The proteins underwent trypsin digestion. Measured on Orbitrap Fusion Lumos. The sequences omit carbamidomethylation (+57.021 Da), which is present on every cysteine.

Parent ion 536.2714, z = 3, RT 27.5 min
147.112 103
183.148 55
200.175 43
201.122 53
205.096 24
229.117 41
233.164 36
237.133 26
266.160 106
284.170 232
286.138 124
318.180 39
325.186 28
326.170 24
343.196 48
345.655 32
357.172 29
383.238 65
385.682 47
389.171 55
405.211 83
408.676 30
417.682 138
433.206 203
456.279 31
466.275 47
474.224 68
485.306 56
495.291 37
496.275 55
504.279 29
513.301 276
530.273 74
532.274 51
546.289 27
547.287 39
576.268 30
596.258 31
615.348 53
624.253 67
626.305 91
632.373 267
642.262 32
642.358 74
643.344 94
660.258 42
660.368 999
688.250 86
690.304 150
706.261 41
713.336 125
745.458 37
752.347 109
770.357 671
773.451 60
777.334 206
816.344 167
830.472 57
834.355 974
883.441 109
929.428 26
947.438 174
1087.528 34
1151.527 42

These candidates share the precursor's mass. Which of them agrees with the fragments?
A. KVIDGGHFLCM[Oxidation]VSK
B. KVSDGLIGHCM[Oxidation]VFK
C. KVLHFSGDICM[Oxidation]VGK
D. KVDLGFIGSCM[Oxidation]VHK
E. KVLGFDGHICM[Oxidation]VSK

D.

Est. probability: 99%
Interpreted peaks:
  147.11 y1+
  200.18 a2+
  201.12 DL-CO internal
  205.10 GF internal
  229.12 DL internal
  237.13 VH internal
  266.16 y2-H2O+
  284.17 y2+
  286.14 DLG internal
  318.18 LGF internal
  325.19 b3-H2O+
  326.17 b3-NH3+
  343.20 b3+
  345.66 y5++
  357.17 y6-CH4SO++
  383.24 y3+
  385.68 y7-CH4SO++
  389.17 y6++
  405.21 FIGS internal
  408.68 y7-H2O++
  417.68 y7++
  433.21 DLGF internal
  456.28 b4+
  466.28 y4-CH4SO+
  474.22 y8++
  485.31 a5+
  495.29 b5-H2O+
  496.28 b5-NH3+
  513.30 b5+
  530.27 y4+
  576.27 y10++
  626.31 y5-CH4SO+
  632.37 a6+
  642.36 b6-H2O+
  643.34 b6-NH3+
  660.37 b6+
  690.30 y5+
  713.34 y6-CH4SO+
  745.46 a7+
  770.36 y7-CH4SO+
  773.45 b7+
  777.33 y6+
  816.34 y7-H2O+
  830.47 b8+
  834.36 y7+
  883.44 y8-CH4SO+
  929.43 y8-H2O+
  947.44 y8+
  1087.53 y10-CH4SO+
  1151.53 y10+